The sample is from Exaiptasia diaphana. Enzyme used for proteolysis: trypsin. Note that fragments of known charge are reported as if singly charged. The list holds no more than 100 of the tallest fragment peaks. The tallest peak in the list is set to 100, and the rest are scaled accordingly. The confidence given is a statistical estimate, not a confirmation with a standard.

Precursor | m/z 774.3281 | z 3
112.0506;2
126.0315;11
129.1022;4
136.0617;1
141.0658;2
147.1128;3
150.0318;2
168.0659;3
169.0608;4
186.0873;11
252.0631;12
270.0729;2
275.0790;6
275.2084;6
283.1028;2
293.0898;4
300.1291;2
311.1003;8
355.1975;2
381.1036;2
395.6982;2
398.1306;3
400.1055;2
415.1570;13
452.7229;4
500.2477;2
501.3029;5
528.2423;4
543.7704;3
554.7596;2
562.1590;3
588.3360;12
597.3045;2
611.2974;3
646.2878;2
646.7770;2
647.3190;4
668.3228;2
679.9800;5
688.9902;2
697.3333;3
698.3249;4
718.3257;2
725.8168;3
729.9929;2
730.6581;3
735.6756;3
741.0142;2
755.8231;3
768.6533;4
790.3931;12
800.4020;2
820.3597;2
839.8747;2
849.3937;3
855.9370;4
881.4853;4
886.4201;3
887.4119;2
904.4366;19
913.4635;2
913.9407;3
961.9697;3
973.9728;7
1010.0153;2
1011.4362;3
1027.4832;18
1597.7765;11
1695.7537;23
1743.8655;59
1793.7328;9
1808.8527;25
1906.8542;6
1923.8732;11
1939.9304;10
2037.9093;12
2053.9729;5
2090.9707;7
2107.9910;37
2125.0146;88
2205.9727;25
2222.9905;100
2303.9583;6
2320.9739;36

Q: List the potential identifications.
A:
1. ANNDIGKS(+79.97)QES(+79.97)INSDSPEKK (prob. 99%)

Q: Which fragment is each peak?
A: {"2320.9739": "precursor", "1808.8527": "y16-H3PO4", "1695.7537": "y15-H3PO4", "904.4366": "y8", "415.1570": "b4", "790.3931": "y7", "2037.9093": "y18-H3PO4", "588.3360": "y5", "1923.8732": "y17-H3PO4", "186.0873": "b2", "1793.7328": "y15", "275.2084": "y2", "501.3029": "y4", "129.1022": "y1-H2O", "452.7229": "y8^2", "528.2423": "b5", "768.6533": "precursor-NH3^3", "169.0608": "b2-NH3", "147.1128": "y1", "755.8231": "y13-H3PO4^2", "398.1306": "b4-NH3", "1011.4362": "y17^2", "886.4201": "y8-H2O", "543.7704": "y10-H3PO4^2", "887.4119": "y8-NH3", "395.6982": "y7^2", "500.2477": "a5", "300.1291": "b3", "283.1028": "b3-NH3", "355.1975": "int(PEK)"}

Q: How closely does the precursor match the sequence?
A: The theoretical m/z is 774.3280, which gives an error of +0.1 ppm.

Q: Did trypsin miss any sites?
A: Missed cleavage count: 2; located after K7 and K19.

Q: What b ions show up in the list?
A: b2, b3, b4 and b5.